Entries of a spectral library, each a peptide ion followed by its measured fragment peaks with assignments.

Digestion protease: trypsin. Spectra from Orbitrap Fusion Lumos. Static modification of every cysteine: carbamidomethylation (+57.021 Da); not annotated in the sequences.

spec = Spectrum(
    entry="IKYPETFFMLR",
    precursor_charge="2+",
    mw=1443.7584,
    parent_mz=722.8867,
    peak_list=[(175.115,111,"y1"),(183.148,64),(197.129,47),(199.073,33),(201.123,222),(211.144,53),(215.140,51),(229.118,52),(233.095,32),(233.130,51),(239.114,34),(242.185,59,"b2"),(251.121,43),(254.151,34),(297.156,36),(320.160,156),(326.171,57),(383.191,47),(392.162,36),(405.247,157,"b3"),(551.779,35),(601.327,70),(622.289,35),(634.801,41),(635.793,39),(642.252,66),(643.806,43),(657.336,38,"y10-H2O²⁺"),(664.304,80),(665.320,81),(692.308,35),(701.322,49),(705.341,37),(713.388,50),(777.390,124),(787.402,152),(796.367,49),(814.417,134,"y6"),(852.403,81),(892.414,328),(899.540,49),(934.464,134),(935.477,250),(943.462,63,"y7"),(950.443,41),(998.487,60),(999.471,96),(1005.497,141),(1040.516,1000,"y8"),(1042.506,87),(1052.569,55),(1053.571,135),(1066.514,162),(1097.518,53),(1102.550,363),(1113.516,45),(1130.507,49),(1167.571,52),(1168.552,92),(1203.575,428,"y9"),(1205.595,58),(1216.614,165),(1330.631,189),(1407.675,53)]
)
Reliability: very high

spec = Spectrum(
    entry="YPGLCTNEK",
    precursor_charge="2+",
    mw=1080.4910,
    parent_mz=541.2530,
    peak_list=[(110.071,51),(115.086,68),(120.081,79),(129.102,194,"y1-H2O"),(130.086,59,"y1-NH3"),(133.043,130,"imm. C(cam)"),(136.076,317,"imm. Y"),(147.113,116,"y1"),(155.081,51),(157.134,330),(175.119,92),(185.128,73),(187.108,161),(218.150,47),(226.119,48),(227.103,74),(233.128,66,"a2"),(249.160,64),(258.144,45,"y2-H2O"),(272.171,48),(274.188,65),(285.155,61),(296.107,160),(329.184,47),(340.125,54),(345.152,49),(347.193,44),(356.144,118),(369.716,44),(375.199,57),(427.180,108),(437.292,61),(453.211,51),(454.203,60),(470.747,56),(482.199,99),(488.280,71),(491.246,66,"y4"),(506.261,55),(524.246,92),(567.288,62),(573.285,541),(595.282,115),(601.367,64),(625.292,122),(651.274,159,"y5"),(661.297,79),(708.364,54),(720.311,56),(736.345,175),(754.331,65),(764.358,89,"y6"),(821.381,481,"y7"),(835.342,213),(848.403,62),(851.352,49),(866.410,99),(868.377,182),(896.380,290),(900.417,43,"y8-H2O"),(918.435,1000,"y8"),(940.480,52),(982.411,68),(1082.545,139)]
)
Reliability: very high

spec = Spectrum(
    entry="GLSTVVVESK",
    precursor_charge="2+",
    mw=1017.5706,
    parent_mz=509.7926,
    peak_list=[(110.071,123),(120.080,671),(129.102,458,"y1-H2O"),(130.086,185,"y1-NH3"),(136.075,265),(143.117,1000,"a2"),(147.112,292,"y1"),(157.133,432),(159.112,146),(171.112,342,"b2"),(175.119,213),(183.112,143),(185.128,191),(197.128,186),(201.123,106),(204.134,120),(215.139,570),(233.164,311),(234.144,335,"y2"),(240.134,130,"b3-H2O"),(243.133,237),(258.144,109,"b3"),(270.143,181),(308.160,416),(315.167,106),(326.171,373),(341.179,179,"b4-H2O"),(345.176,183,"y3-H2O"),(349.170,186),(351.202,118),(363.186,187,"y3"),(379.198,216),(386.214,146),(397.279,107),(449.239,104),(462.255,525,"y4"),(500.255,368),(559.247,122),(561.323,638,"y5"),(571.292,266),(576.296,202),(591.331,119),(608.350,113),(630.280,290),(660.390,464,"y6"),(675.357,129),(686.319,619),(699.350,256),(706.364,128),(707.381,250),(755.436,235),(758.337,317),(761.432,243,"y7"),(773.432,206),(776.412,477),(777.402,370),(812.450,103),(821.421,348),(833.391,827),(848.469,718,"y8"),(850.428,125),(887.443,108),(905.456,227),(918.469,302)]
)
Reliability: very high

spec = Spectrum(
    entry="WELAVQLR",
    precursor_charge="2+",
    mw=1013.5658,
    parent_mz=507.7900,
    peak_list=[(101.068,19),(102.055,18,"imm. E"),(110.071,73),(120.081,68),(129.102,58),(130.065,90),(130.086,26),(132.081,57),(136.076,55),(147.113,35),(159.092,320,"imm. W"),(170.060,300),(175.119,157,"y1"),(183.113,21),(183.149,20),(185.129,19,"internal LA"),(197.128,17),(200.140,29,"internal VQ-CO"),(201.124,158),(215.139,18),(216.102,216),(225.102,46),(228.135,25,"internal VQ"),(229.119,25),(249.124,17),(253.097,42),(270.123,18),(271.108,53),(271.176,22,"y2-NH3"),(288.135,105,"a2"),(288.203,27,"y2"),(294.148,32),(299.103,133),(299.173,21,"internal AVQ"),(315.177,30),(316.130,160,"b2"),(380.146,20),(381.226,21),(395.250,29),(399.235,38,"y3-NH3"),(407.234,18),(412.254,22,"internal LAVQ"),(416.260,55,"y3"),(429.209,25,"b3"),(474.269,22),(515.331,153,"y4"),(570.302,19),(585.373,18),(586.369,410,"y5"),(674.346,28),(684.344,17),(685.325,17),(699.452,1000,"y6"),(709.436,23),(722.380,52),(764.362,19),(786.379,34),(787.424,27),(810.480,174,"y7-H2O"),(828.495,561,"y7"),(838.471,20),(883.500,67),(997.546,53),(1015.535,240)]
)
Reliability: very high

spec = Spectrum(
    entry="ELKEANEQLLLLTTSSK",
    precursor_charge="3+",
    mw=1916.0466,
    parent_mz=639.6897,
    peak_list=[(175.119,127),(185.165,203),(187.144,167),(197.129,131),(199.180,138,"internal LL-CO"),(201.124,365),(213.160,133),(215.139,221,"a2"),(221.096,84),(227.176,161,"internal LL"),(229.119,150),(234.145,114,"y2"),(240.098,73),(243.134,71,"b2"),(249.091,257),(321.178,186,"y3"),(422.225,267,"y4"),(482.262,79,"b4-H2O"),(523.274,555,"y5"),(553.300,113,"b5-H2O"),(562.314,82),(577.260,143),(589.350,242),(622.326,83),(636.358,833,"y6"),(650.316,176),(667.341,273,"b6-H2O"),(676.331,165),(688.419,244),(700.333,158),(731.436,71,"y7-H2O"),(749.443,1000,"y7"),(779.368,174),(789.413,203),(791.427,104),(796.387,308,"b7-H2O"),(813.411,121),(814.403,226,"b7"),(817.460,343),(842.383,96),(861.471,98),(862.522,755,"y8"),(898.492,128),(907.432,93),(918.509,947),(919.499,79),(924.434,188),(936.484,246),(942.457,294,"b8"),(948.488,97),(949.505,259),(975.612,247,"y9"),(998.485,99),(1025.509,206),(1031.598,574),(1037.538,188,"b9-H2O"),(1046.525,107),(1047.503,73),(1050.541,214),(1055.542,188,"b9"),(1064.546,228),(1132.648,149),(1260.673,272),(1278.622,625)]
)
Reliability: very high

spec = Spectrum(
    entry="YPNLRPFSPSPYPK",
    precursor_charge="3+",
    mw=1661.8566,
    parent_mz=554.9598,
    peak_list=[(141.066,36),(147.044,34),(147.113,101,"y1"),(159.076,363),(159.092,89),(175.119,46),(187.072,297),(187.108,55),(201.087,44),(201.123,102),(212.103,45),(226.155,91,"y2-H2O"),(233.128,75,"a2"),(244.166,540,"y2"),(258.146,40),(276.156,63),(289.162,43),(316.114,184),(344.686,35,"y6²⁺"),(369.153,38),(373.171,62),(387.156,76),(390.199,200,"y3-NH3"),(402.245,56),(504.283,122,"y4"),(517.241,35),(520.240,58),(537.267,480),(591.304,72),(593.305,36),(629.329,39),(632.336,66),(688.366,99,"y6"),(705.390,34),(706.324,79),(723.346,512),(732.370,58),(744.352,39),(794.385,613),(812.440,163),(832.448,72),(859.421,39),(881.440,62),(899.472,95),(905.414,106),(923.427,302),(932.472,47),(978.515,185),(996.525,338),(1013.547,45),(1019.517,73,"y9"),(1093.572,74),(1109.579,256),(1131.592,141,"a10"),(1141.572,88,"b10-H2O"),(1159.588,245,"b10"),(1175.616,36,"y10"),(1228.646,308,"a11"),(1256.642,291,"b11"),(1288.693,138,"y11"),(1384.719,40),(1402.749,699,"y12"),(1481.764,46),(1499.800,1000,"y13")]
)
Reliability: very high